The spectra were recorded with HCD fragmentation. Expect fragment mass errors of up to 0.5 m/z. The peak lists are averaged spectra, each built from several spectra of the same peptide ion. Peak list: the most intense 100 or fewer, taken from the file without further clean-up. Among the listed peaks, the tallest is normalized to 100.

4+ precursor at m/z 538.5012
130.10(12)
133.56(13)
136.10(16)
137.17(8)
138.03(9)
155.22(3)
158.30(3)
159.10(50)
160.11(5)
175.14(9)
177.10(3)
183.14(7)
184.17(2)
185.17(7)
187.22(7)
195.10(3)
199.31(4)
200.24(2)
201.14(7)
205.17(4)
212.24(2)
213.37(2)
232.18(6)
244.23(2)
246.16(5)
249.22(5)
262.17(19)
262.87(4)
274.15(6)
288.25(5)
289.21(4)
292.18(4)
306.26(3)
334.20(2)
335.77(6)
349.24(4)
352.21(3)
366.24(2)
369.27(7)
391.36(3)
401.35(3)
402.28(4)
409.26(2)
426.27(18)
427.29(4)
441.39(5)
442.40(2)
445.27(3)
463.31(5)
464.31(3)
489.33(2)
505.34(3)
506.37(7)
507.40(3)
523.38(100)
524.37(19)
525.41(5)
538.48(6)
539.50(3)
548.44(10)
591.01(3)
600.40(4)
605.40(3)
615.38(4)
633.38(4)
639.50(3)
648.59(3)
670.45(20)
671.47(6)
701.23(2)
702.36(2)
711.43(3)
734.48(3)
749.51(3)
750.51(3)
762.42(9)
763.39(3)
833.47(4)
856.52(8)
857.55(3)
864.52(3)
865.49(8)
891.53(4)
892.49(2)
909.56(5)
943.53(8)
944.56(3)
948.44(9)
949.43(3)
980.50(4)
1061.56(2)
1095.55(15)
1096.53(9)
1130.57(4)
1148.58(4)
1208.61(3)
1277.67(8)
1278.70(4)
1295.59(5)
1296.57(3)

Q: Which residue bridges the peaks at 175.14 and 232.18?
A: A residue mass of 57.02, that of glycine (G), matches the observed gap of 57.04.

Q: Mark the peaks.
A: [(175.14, "y1"), (232.18, "y2"), (369.27, "y3"), (426.27, "y4"), (523.38, "y5"), (262.17, "y5++"), (670.45, "y6"), (856.52, "y7"), (943.53, "y8"), (205.17, "b2"), (633.38, "b5"), (762.42, "b6"), (909.56, "b7"), (980.50, "b8"), (1095.55, "b9"), (548.44, "b9++"), (1208.61, "b10"), (1295.59, "b11"), (352.21, "y3-NH3"), (505.34, "y5-H2O"), (506.37, "y5-NH3"), (187.22, "b2-H2O"), (615.38, "b5-H2O"), (1277.67, "b11-H2O"), (136.10, "Imm-Y"), (159.10, "Imm-W"), (427.29, "y4 M+1"), (507.40, "y5-NH3 M+1"), (524.37, "y5 M+1"), (671.47, "y6 M+1"), (763.39, "b6 M+1"), (857.55, "y7 M+1"), (944.56, "y8 M+1"), (1096.53, "b9 M+1"), (1278.70, "b11-H2O M+1"), (1296.57, "b11 M+1")]

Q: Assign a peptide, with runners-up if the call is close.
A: FGYQHEFADISWFPGHGR
P(correct): 99%
Alternatives: none found

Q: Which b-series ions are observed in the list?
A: b2, b5, b6, b7, b8, b9, b10 and b11.

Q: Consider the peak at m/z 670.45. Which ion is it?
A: The ion observed at m/z 670.45 is y6. It represents the last 6 residues (FPGHGR), charge 1+.

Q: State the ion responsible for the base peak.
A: At m/z 523.38: y5, corresponding to the last 5 residues (PGHGR), charge 1+.